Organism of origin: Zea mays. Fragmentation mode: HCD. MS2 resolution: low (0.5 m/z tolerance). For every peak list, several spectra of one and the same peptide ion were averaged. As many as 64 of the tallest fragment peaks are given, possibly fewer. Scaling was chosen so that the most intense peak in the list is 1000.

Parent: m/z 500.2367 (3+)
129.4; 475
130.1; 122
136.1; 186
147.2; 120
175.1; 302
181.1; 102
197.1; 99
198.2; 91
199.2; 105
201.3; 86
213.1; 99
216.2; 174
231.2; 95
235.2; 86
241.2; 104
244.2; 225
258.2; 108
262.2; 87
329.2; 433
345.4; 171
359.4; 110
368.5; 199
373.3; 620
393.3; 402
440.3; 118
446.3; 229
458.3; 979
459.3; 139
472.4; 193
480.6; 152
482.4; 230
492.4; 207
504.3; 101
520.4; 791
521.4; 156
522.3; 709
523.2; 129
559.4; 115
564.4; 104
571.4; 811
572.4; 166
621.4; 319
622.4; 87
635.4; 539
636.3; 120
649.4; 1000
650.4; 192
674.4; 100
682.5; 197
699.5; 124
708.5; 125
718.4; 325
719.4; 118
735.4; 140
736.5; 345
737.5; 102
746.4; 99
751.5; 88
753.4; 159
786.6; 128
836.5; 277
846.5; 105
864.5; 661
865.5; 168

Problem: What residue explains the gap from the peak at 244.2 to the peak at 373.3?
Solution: They sit 129.1 apart, and that matches glutamate (E) (residue mass 129.0).

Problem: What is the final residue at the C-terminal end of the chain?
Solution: Residue: arginine (R).

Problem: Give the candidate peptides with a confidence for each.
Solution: RSEFESQLEAM[Oxidation]R - confident, 99%

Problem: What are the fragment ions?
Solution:
ion	m/z
y1+	175.1
y3++	197.1
b2+	244.2
b3+	373.3
y3+	393.3
a4+	492.4
b4+	520.4
b4+ iso1	521.4
y4+	522.3
y4+ iso1	523.2
y5+	635.4
y5+ iso1	636.3
b5+	649.4
b5+ iso1	650.4
b6-H2O+	718.4
b6-H2O+ iso1	719.4
b6+	736.5
b6+ iso1	737.5
b7-H2O+	846.5
b7+	864.5
b7+ iso1	865.5

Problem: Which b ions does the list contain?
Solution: b2, b3, b4, b5, b6 and b7.

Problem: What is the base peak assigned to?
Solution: It is b5+ at m/z 649.4: the first 5 residues (RSEFE), charge 1+.

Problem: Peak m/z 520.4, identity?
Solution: Peak m/z 520.4 -> b4+: the first 4 residues (RSEF), charge 1+.